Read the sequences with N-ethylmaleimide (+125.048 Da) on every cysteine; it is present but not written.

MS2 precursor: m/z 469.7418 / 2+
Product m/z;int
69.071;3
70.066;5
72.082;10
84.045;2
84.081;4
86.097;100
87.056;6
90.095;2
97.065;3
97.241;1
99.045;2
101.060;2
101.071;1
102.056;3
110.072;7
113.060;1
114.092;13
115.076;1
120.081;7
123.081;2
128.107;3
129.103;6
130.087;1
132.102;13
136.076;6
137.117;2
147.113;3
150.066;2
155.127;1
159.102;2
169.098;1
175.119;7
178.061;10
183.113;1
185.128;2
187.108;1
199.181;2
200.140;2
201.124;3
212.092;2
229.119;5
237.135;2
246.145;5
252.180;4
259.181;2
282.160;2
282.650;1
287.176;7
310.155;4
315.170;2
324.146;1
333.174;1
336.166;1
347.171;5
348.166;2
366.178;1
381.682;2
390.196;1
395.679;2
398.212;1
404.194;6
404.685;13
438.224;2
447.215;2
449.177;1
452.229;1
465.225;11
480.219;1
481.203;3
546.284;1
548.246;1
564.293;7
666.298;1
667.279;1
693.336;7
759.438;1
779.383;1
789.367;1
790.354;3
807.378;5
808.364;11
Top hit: [+42.0106]-VWHVENI, probability 75%
Fragment ions:
y1	132.102
y2	246.145
b3	465.225
b4	564.293
b4²⁺	282.650
b5	693.336
b5²⁺	347.171
b6	807.378
b6²⁺	404.194
y2-NH3	229.119
y6-H2O	779.383
y6-H2O²⁺	390.196
b2-H2O	310.155
b3-H2O	447.215
b4-H2O	546.284
b6-H2O	789.367
b6-NH3	790.354
b6-NH3²⁺	395.679
a1	114.092
int. HV	237.135
int. WH	324.146
int. HVE-H2O	348.166
int. HVE	366.178
int. HVEN	480.219
V immonium	72.082
E-H2O immonium	84.045
L/I immonium	86.097
N immonium	87.056
E immonium	102.056
H immonium	110.072

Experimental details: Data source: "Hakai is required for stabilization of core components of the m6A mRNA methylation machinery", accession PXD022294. Biological source: Drosophila melanogaster. The sample: strain: S2R+; material: cells; silac mix: Hakai knockdown (heavy) vs lacZ control knockdown (light), forward. Protein cleavage by trypsin. Instrument: Q Exactive Plus; fragmentation: HCD.